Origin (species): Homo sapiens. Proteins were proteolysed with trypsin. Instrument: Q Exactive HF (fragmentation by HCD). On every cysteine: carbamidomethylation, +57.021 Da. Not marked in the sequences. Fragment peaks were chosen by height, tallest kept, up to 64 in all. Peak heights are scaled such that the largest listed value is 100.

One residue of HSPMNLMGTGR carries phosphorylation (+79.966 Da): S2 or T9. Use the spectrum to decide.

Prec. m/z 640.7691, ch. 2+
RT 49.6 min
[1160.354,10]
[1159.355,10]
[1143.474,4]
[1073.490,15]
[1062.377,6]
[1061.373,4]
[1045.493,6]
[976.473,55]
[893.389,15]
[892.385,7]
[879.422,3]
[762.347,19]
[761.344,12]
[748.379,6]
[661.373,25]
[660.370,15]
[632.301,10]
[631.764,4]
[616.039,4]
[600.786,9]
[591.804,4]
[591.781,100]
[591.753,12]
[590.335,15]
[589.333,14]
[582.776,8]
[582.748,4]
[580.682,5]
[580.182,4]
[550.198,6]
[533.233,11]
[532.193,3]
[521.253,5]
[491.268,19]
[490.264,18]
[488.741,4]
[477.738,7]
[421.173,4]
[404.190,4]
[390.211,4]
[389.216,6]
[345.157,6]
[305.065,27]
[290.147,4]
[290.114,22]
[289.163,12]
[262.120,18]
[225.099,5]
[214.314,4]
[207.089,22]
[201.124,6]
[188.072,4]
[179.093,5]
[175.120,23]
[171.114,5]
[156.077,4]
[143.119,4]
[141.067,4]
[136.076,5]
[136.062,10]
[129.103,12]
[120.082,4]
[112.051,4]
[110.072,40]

It sits on S2: HS(ph)PMNLMGTGR. Fits S2, not T9: b2 at 305.065, y7 at 748.379 and y9 at 976.473.

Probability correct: 99%
Fragment ions:
imm(H) 110.072
y1 175.120
b2-H3PO4 207.089
b2 305.065
y4 390.211
y9++ 488.741
y5 521.253
precursor-H3PO4++ 591.781
precursor-H2O++ 631.764
y7 748.379
y8 879.422
y9 976.473
y10-H3PO4 1045.493
y10 1143.474